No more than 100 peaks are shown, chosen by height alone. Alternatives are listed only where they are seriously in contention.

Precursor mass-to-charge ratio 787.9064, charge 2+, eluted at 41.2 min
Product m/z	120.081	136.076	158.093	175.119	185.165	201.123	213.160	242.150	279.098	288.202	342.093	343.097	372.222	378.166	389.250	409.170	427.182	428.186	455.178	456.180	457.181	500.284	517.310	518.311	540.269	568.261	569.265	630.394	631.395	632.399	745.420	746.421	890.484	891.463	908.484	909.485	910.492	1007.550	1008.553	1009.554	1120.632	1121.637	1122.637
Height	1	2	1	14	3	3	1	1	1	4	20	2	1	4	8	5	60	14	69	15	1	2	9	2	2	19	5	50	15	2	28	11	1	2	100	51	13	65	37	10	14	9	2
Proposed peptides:
  (-17.03)-QDDLLVYDIQTLR	firm, 99%
PTMs: cyclisation to pyroglutamate on the N-terminus; Formula: C70H111N17O24; Calculated mass: 1573.7988 Da; Matched intensity: 99%; Bonds covered: 10 of 12; Species: Leishmania mexicana
Peak annotations: y1 at 175.119, y2 at 288.202, y3 at 389.250, y4 at 517.310, y5 at 630.394, y6 at 745.420, y7 at 908.484, y8 at 1007.550, y9 at 1120.632, b3 at 342.093, b4 at 455.178, b5 at 568.261, y1-NH3 at 158.093, y3-NH3 at 372.222, y4-NH3 at 500.284, y7-NH3 at 891.463, a4 at 427.182, a5 at 540.269, internal LV-CO at 185.165, internal LV at 213.160, internal IQ at 242.150, internal YD at 279.098, internal VYD at 378.166, Y immonium at 136.076, b3 M+1 at 343.097, a4 M+1 at 428.186, b4 M+1 at 456.180, b4 M+2 at 457.181, y4 M+1 at 518.311, b5 M+1 at 569.265, y5 M+1 at 631.395, y5 M+2 at 632.399, y6 M+1 at 746.421, y7 M+1 at 909.485, y7 M+2 at 910.492, y8 M+1 at 1008.553, y8 M+2 at 1009.554, y9 M+1 at 1121.637, y9 M+2 at 1122.637

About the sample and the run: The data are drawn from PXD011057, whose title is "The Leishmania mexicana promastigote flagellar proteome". Organism: Leishmania mexicana MHOM/GT/2001/U1103. Conditions of this sample: run type: fraction series; time: promastigote stage; material: deflagellated cell bodies; extract: detergent-soluble (1% octylglucoside supernatant); fraction: gel slice 3. Peptides were produced with trypsin as the protease. Source instrument: Q Exactive.